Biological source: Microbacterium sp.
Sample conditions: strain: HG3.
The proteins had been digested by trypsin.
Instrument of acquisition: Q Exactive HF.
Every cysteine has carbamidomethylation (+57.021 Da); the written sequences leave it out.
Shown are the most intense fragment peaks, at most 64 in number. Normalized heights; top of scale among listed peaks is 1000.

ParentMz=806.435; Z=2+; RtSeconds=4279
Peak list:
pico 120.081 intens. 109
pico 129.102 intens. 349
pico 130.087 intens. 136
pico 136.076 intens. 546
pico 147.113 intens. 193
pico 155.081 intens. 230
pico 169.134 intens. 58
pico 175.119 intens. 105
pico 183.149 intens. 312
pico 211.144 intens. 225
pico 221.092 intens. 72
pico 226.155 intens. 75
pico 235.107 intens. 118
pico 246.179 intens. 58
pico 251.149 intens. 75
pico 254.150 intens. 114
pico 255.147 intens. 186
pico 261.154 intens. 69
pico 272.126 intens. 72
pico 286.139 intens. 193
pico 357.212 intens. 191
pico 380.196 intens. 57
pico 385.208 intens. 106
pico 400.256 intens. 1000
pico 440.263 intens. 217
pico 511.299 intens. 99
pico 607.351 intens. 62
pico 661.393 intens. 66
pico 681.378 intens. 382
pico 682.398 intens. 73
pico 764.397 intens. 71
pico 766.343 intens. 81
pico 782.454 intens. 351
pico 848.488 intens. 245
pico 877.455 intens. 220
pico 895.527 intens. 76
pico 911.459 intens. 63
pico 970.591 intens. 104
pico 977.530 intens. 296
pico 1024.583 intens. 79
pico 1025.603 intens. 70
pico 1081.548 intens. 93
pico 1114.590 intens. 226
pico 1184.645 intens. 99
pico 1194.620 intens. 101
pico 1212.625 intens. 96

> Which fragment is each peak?
y1 +K (147.113) | y2 +V (246.179) | y4 +PG (400.256) | y8 (848.488) | y9 +E (977.530) | y10 +H (1114.590) | b3 +IDG (286.139) | b4 +V (385.208) | b7 +LHE (764.397) | b8 +F (911.459) | b11 +STI (1212.625) | y1-H2O (129.102) | y1-NH3 (130.087) | b11-H2O (1194.620) | a4 (357.212) | internal-PGV (254.150) | internal-DGV (272.126) | internal-LHE (380.196) | imm F (120.081)

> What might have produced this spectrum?
IDGVLHEFSTIPGVK, 90%
Another precursor seems to contribute: DFTRDNKPLGTFELTGIAPAPR/3 at m/z 806.09, with y1 (175.119) | y4 (440.263) | y5 (511.299) | y8 (782.454) | y10 (1024.583)